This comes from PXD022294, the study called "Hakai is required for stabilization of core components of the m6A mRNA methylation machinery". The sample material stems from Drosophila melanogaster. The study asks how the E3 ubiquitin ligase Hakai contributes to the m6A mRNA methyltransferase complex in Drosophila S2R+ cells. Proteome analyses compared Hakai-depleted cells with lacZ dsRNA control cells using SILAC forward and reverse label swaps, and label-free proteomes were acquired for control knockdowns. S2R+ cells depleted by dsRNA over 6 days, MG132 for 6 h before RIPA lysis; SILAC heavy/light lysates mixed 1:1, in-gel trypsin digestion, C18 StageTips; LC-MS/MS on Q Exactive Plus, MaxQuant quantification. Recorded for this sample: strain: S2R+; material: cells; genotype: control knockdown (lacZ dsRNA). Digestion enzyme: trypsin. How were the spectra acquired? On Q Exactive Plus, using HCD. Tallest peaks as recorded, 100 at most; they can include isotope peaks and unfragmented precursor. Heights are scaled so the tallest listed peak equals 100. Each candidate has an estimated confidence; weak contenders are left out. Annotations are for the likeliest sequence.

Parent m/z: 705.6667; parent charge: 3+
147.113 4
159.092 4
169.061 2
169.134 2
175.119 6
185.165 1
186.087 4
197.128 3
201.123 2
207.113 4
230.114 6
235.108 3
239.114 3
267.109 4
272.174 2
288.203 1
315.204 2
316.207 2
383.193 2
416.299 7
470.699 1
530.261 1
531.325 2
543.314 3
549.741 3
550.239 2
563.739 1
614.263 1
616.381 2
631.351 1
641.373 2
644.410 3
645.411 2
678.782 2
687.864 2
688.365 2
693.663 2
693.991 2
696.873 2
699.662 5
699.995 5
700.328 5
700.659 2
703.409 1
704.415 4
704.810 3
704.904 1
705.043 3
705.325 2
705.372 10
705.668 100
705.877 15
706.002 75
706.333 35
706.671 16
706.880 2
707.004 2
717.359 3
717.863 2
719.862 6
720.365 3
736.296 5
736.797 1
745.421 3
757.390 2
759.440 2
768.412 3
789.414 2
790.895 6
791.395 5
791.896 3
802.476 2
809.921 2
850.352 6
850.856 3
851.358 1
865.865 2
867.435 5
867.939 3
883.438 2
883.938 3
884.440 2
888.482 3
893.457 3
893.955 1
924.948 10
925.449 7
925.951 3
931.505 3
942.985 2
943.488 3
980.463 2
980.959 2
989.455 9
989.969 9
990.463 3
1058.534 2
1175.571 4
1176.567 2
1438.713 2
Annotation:
159.092	immonium W
175.119	y1
239.114	a2
267.109	b2
288.203	y2
416.299	y3
470.699	b7^2
531.325	y4
563.739	b8^2
614.263	b9^2
644.410	y5
645.411	y5 iso1
678.782	b10^2
699.662	precursor-H2O^3
699.995	precursor-H2O^3 iso1
700.328	precursor-H2O^3 iso2
700.659	precursor-H2O^3 iso3
705.668	precursor^3
706.002	precursor^3 iso1
706.333	precursor^3 iso2
706.671	precursor^3 iso3
736.296	b11^2
736.797	b11^2 iso1
759.440	y6
809.921	y12^2
850.352	b13^2
850.856	b13^2 iso1
851.358	b13^2 iso2
867.435	y13^2
867.939	y13^2 iso1
888.482	y7
924.948	y14^2
925.449	y14^2 iso1
925.951	y14^2 iso2
980.463	y15-H2O^2
980.959	y15-H2O^2 iso1
Ranked matches:
1. HEDDRTWWTEDLDKLR (99%)
Monoisotopic mass: 2113.9817 Da | Precursor error: -1.6 ppm | Share of listed intensity explained: 63% | Backbone bonds with an ion: 12 of 15 | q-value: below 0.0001 | Measured neutral mass: 2113.978 Da